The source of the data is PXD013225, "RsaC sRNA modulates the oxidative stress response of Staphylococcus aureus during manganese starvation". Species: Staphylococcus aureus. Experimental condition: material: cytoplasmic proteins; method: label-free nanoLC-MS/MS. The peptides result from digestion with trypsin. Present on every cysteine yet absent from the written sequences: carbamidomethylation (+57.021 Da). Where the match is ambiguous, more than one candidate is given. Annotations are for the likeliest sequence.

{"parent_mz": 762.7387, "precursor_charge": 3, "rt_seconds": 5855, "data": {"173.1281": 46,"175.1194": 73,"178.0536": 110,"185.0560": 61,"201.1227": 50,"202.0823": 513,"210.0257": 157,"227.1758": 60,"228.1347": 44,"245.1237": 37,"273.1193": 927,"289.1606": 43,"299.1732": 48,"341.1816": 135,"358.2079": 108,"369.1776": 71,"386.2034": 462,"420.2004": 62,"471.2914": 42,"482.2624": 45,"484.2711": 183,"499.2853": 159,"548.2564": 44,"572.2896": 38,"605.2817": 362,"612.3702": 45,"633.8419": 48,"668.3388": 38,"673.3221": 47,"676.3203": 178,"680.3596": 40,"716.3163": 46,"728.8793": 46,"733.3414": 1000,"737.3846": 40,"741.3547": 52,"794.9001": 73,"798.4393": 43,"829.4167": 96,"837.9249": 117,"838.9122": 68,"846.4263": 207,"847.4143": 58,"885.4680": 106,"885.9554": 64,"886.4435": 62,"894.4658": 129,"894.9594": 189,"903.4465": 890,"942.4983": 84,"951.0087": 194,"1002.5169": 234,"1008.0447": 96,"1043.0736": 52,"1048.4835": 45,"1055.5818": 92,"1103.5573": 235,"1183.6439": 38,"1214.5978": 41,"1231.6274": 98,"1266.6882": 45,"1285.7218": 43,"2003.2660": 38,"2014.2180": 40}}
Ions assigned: 175.12 [y1 +R]; 289.16 [y2 +N]; 420.20 [y3 +M]; 548.26 [y4 +Q]; 605.28 [y5 +G]; 676.32 [y6 +A]; 733.34 [y7 +G]; 846.43 [y8 +I]; 903.45 [y9 +G]; 1002.52 [y10 +V]; 1103.56 [y11 +T]; 1231.63 [y12 +Q]; 680.36 [y13^2 +K]; 737.38 [y14^2 +N]; 837.92 [y16^2 +SN]; 894.47 [y17^2 +L]; 951.01 [y18^2 +I]; 1043.07 [y20^2 +AI]; 202.08 [b2 +SN]; 273.12 [b3 +A]; 386.20 [b4 +I]; 499.29 [b5 +I]; 612.37 [b6 +L]; 1055.58 [b10]; 1183.64 [b11 +Q]; 716.32 [y7-17]; 1214.60 [y12-17]; 728.88 [y14-17^2]; 829.42 [y16-17^2]; 885.47 [y17-18^2]; 885.96 [y17-17^2]; 942.50 [y18-17^2]; 185.06 [b2-17]; 369.18 [b4-17]; 482.26 [b5-17]; 1266.69 [b12-18]; 633.84 [b12-18^2]; 245.12 [a3]; 358.21 [a4]; 471.29 [a5]; 173.13 [int LS-28]; 201.12 [int LS]; 227.18 [int II]; 228.13 [int GIG]; 299.17 [int NAI]; 894.96 [y17^2 13C]
Best match: SNAIILSNNKQTVGIGAGQMNR
Chance of being right: 0.99
Calculated monoisotopic mass: 2285.1910 Da
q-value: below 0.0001
Residues whose order the peaks leave open: S1-N2, S7-N8